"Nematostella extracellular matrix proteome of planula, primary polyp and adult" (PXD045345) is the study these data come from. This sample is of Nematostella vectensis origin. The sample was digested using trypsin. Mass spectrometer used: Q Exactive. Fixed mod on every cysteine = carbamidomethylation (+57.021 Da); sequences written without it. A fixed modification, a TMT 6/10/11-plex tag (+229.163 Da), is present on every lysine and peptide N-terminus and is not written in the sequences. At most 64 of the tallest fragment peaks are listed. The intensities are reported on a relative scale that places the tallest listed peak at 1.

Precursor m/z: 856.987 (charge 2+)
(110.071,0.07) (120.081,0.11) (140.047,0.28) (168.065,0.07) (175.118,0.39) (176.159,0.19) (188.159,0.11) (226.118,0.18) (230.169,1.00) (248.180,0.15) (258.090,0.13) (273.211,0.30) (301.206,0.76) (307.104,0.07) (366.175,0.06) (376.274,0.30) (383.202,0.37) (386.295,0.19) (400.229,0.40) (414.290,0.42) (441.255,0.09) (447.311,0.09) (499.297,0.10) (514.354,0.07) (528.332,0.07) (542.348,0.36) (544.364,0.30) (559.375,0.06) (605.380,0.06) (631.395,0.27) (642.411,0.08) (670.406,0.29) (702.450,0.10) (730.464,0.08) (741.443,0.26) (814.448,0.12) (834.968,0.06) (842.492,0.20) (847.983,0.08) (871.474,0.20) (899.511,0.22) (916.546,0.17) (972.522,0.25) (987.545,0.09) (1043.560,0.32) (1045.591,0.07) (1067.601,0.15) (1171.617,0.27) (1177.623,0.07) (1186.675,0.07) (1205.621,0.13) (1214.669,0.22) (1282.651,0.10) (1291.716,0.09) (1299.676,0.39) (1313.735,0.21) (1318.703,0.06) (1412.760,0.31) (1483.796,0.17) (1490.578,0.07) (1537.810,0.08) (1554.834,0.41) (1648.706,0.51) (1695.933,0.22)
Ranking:
#1 AIQQATGPAFVPQR [0.99]
Modifications: only the fixed ones
Chemical formula: C74[13C]4H126N21[15N]O21
Theoretical neutral mass: 1711.9572 Da
Matched intensity: 64%
Bond coverage: 11 of 13
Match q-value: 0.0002
Source protein: Uncharacterized protein (NEMVEDRAFT_v1g205021, A7S0S5)
Precursor neutral mass: 1711.959 Da
Order not fixed by the main ion series: P8-A9, P12-Q13
Fragment ions: 175.118 (y1) | 400.229 (y3) | 499.297 (y4) | 814.448 (y7) | 871.474 (y8) | 972.522 (y9) | 1043.560 (y10) | 1171.617 (y11) | 1299.676 (y12) | 1412.760 (y13) | 301.206 (b1) | 414.290 (b2) | 542.348 (b3) | 670.406 (b4) | 741.443 (b5) | 842.492 (b6) | 899.511 (b7) | 1067.601 (b9) | 1214.669 (b10) | 1313.735 (b11) | 383.202 (y3-NH3) | 1282.651 (y12-NH3) | 273.211 (a1) | 386.295 (a2) | 514.354 (a3) | 642.411 (a4) | 1186.675 (a10) | 847.983 (precursor-H2O^2) | 226.118 (int(PQ)) | 120.081 (Imm-F) | 230.169 (whole tag)